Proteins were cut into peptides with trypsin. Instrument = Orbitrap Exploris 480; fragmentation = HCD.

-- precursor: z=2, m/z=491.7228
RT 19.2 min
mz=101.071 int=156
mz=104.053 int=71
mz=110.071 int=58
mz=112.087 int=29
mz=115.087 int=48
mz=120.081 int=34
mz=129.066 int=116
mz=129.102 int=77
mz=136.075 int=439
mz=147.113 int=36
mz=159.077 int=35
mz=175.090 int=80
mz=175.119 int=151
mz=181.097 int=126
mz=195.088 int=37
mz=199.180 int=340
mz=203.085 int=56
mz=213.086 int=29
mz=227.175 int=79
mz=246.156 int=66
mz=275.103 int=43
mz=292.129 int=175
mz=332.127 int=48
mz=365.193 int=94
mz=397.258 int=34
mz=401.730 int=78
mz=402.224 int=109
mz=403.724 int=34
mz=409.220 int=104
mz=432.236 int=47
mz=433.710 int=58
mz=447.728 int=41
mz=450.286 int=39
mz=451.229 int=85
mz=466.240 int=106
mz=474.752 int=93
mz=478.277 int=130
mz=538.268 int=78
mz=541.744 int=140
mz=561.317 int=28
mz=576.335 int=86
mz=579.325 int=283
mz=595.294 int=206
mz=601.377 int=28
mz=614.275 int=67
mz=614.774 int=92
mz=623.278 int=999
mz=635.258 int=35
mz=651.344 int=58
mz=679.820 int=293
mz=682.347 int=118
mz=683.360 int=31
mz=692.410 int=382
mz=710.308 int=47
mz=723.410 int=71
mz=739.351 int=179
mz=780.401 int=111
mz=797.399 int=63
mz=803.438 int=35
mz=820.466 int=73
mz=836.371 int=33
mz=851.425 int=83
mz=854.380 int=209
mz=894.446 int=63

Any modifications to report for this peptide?
No modification to report.

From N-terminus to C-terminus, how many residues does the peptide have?
Residues: 9.

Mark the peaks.
175.119 y1 +R, 246.156 y2 +A, 409.220 y3 +Y, 595.294 y4 +W, 739.351 y6 +GS, 854.380 y7 +D, 129.066 b2 +GA, 836.371 y7-H2O, 101.071 a2, 112.087 Imm-R-NH3, 136.075 Imm-Y

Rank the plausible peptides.
GADGSWYAR
Confidence: 0.99
Another precursor seems to contribute: YQIKFER, charge 2, m/z 492.27; its peaks: 292.129 b2, 451.229 y3, 579.325 y4, 692.410 y5, 820.466 y6